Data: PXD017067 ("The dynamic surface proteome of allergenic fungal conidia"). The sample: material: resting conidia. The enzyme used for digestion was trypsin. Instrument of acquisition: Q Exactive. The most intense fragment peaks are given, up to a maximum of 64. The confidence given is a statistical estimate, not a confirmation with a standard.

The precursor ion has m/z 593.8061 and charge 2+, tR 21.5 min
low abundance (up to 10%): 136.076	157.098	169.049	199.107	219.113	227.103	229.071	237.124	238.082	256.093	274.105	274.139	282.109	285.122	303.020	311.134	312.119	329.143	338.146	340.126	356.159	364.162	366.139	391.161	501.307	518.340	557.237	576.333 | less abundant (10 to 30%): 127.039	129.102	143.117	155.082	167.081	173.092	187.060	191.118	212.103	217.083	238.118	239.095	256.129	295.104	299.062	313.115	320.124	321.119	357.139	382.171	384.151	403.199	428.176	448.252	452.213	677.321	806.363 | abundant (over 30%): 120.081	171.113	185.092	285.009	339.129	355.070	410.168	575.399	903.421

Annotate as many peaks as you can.
448.252 = y4, 677.321 = y6 +ND, 806.363 = y7 +E, 903.421 = y8 +P, 452.213 = y8++, 171.113 = b2 +AV, 143.117 = a2

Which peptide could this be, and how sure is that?
AVLPENDVSSR
How sure: firm

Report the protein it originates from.
Probable mannosyl-oligosaccharide alpha-1,2-mannosidase 1B (mns1B, Q4WRZ5, Aspergillus fumigatus), residues 22 to 32.

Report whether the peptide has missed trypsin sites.
Missed cleavages: none.

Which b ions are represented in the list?
b2.